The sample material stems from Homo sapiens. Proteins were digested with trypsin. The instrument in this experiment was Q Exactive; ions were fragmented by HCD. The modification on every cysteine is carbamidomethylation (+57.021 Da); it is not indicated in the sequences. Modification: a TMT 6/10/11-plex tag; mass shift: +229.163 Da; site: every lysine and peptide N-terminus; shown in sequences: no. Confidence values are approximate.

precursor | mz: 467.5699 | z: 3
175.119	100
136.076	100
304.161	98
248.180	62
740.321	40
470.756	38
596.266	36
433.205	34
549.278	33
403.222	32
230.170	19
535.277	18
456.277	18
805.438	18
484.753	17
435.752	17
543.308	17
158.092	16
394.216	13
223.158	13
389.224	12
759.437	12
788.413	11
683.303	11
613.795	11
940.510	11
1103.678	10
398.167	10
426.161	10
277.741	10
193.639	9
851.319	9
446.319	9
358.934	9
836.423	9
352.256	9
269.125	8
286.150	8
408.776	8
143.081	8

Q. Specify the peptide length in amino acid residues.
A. A total of 10 residues.

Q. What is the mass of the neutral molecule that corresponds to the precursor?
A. Evaluating 3 × (m/z − 1.00728) gives 1399.688 Da.

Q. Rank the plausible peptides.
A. RSSTGSYEER [0.99]

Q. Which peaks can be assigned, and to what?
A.
- immonium Y, 136.08
- y1-NH3, 158.09
- y1, 175.12
- b1++, 193.64
- intact tag, 230.17
- y2-H2O, 286.15
- y2, 304.16
- b6-H2O++, 394.22
- b6++, 403.22
- y3, 433.21
- b2-NH3, 456.28
- b7++, 484.75
- b3-NH3, 543.31
- b8++, 549.28
- y4, 596.27
- b9++, 613.80
- y5, 683.30
- y6, 740.32
- b6-NH3, 788.41
- b6, 805.44

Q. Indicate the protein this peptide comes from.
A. Fasciculation and elongation protein zeta-2 (FEZ2, Q9UHY8), residues 203 to 212.